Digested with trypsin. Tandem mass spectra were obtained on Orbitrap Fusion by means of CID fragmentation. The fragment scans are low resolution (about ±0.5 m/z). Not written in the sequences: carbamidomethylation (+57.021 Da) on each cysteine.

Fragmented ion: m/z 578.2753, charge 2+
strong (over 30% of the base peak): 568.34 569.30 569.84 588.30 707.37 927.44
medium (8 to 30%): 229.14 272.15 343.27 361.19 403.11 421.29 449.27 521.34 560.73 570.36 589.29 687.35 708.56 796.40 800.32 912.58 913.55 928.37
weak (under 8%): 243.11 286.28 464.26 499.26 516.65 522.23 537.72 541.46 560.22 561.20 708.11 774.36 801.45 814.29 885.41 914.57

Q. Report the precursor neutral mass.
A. Mass (neutral) 1154.536 Da, computed as (m/z − 1.00728) × 2.

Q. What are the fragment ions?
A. precursor-H2O^2 = 569.30; y5 = 707.37; y7 = 927.44; y4 = 521.34; y7+i = 928.37; b4 = 449.27; b2 = 229.14; y2-NH3 = 243.11; y7^2 = 464.26; b3 = 286.28; y4+i = 522.23

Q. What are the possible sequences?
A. LDGYWM(ox)NIK
Confidence: confident

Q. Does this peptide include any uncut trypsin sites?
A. The peptide contains none.